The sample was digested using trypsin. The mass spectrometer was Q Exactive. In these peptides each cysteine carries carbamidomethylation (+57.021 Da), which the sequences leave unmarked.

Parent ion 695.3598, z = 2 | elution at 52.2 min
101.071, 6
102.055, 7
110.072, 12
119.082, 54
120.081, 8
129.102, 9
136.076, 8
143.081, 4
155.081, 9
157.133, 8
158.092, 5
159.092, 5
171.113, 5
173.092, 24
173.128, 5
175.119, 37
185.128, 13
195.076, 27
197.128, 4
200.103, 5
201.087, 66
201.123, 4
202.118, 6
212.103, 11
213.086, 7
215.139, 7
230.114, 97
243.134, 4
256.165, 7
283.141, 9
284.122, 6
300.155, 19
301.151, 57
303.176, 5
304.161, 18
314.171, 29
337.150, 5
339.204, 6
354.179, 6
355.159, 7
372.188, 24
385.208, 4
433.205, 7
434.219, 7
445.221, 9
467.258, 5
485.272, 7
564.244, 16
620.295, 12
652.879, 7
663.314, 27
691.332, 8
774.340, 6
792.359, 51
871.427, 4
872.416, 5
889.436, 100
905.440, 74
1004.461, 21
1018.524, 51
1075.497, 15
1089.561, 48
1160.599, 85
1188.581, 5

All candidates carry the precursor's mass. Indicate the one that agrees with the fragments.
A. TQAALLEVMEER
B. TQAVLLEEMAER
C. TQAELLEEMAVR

A

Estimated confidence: probable
Identified fragments: 101.071: immonium Q, 102.055: immonium E, 143.081: int(AA), 157.133: int(AL-CO), 158.092: y1-NH3, 175.119: y1, 185.128: int(AL), 200.103: int(QA), 202.118: a2, 212.103: b2-H2O, 213.086: b2-NH3, 215.139: int(LE-CO), 230.114: b2, 243.134: int(LE), 256.165: int(AAL), 283.141: b3-H2O, 284.122: b3-NH3, 301.151: b3, 304.161: y2, 354.179: b4-H2O, 355.159: b4-NH3, 372.188: b4, 433.205: y3, 467.258: b5-H2O, 485.272: b5, 564.244: y4, 663.314: y5, 774.340: y6-H2O, 792.359: y6, 905.440: y7, 1018.524: y8, 1089.561: y9, 1160.599: y10
Another precursor seems to contribute: AELADPTAWMQR (2+), giving 201.087: b2, 303.176: y2, 314.171: b3, 385.208: b4, 434.219: y3, 620.295: y4, 691.332: y5, 889.436: y7, 1004.461: y8, 1075.497: y9, 1188.581: y10